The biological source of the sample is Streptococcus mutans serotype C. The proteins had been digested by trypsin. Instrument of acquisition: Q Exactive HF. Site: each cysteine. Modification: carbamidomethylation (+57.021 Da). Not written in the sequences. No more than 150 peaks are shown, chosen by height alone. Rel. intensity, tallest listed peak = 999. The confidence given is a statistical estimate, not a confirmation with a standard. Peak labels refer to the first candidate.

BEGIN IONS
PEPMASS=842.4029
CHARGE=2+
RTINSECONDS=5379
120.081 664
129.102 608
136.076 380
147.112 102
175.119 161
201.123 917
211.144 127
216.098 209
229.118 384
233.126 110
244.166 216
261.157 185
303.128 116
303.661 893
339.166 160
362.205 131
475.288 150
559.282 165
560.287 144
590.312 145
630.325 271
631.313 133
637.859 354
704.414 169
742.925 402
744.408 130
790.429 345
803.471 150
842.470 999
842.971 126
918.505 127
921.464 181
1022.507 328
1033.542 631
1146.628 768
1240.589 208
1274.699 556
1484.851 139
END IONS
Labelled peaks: 147.112 is y1 +K, 261.157 is y2 +N, 362.205 is y3 +T, 475.288 is y4 +L, 590.312 is y5 +D, 790.429 is y7 +SL, 921.464 is y8 +M, 1022.507 is y9 +T, 1240.589 is y11 +SM, 229.118 is b2 +DI, 129.102 is y1-H2O, 201.123 is a2, 303.128 is SQS internal
Sequences that fit:
* DISQSMTMSLDLTNK (confidence 99%)
PTMs: none; Chemical formula: C68H118N18O27S2; Monoisotopic mass: 1682.7855 Da; Error: +3.4 ppm; Bond coverage: 10 of 14; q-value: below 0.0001; Precursor neutral mass: 1682.791 Da; Residues the ladder does not order: D1-I2, S3-Q4, S5-M6, S9-L10